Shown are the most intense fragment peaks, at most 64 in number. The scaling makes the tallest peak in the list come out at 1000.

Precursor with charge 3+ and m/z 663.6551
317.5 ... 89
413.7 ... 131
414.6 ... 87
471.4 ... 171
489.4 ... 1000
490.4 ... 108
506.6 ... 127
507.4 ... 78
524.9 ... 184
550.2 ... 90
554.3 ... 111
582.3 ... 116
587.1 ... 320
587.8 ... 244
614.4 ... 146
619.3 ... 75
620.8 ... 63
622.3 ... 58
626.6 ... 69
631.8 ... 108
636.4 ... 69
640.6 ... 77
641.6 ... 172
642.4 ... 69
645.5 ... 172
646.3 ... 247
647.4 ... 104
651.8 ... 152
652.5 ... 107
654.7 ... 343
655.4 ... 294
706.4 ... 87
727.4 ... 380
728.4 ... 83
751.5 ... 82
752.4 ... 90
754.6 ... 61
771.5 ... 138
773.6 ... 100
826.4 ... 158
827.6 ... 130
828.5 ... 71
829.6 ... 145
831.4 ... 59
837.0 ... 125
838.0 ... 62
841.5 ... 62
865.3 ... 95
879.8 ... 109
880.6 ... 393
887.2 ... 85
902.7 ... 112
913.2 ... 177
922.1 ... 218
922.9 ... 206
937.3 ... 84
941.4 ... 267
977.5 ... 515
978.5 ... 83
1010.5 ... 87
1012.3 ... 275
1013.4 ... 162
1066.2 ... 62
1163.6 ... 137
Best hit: HSM(ox)ELLVDAPMDM(ox)GLGIK (85%); or HSM(ox)ELLVDAPM(ox)DMGLGIK (10%)
Same sequence; the site is what is uncertain.
Elemental formula: C84H141N21O28S3
Error: +0.9 ppm
Intensity explained: 50%
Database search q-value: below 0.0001
Measured neutral mass: 1987.943 Da
Annotated peaks (best match): 489.4 is y9++ | 977.5 is y9 | 880.6 is y8 | 727.4 is b6 | 1012.3 is b9 | 941.4 is b8 | 922.1 is b17++ | 524.9 is y10++ | 471.4 is b8++ | 1013.4 is b9 isotope | 826.4 is b7 | 614.4 is b5 | 771.5 is b14-H2O++ | 1163.6 is y11 | 413.7 is b7++ | 506.6 is b9++ | 837.0 is b15++ | 582.3 is y11++ | 631.8 is y12++ | 865.3 is b16++ | 728.4 is b6 isotope | 978.5 is y9 isotope | 620.8 is b11++

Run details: The study covers Bathymodiolus thermophilus and Bathymodiolus azoricus. Sample conditions: material: gill tissue. Enzyme used for proteolysis: trypsin. Fragments were measured at unit resolution, so match them within 0.5 m/z.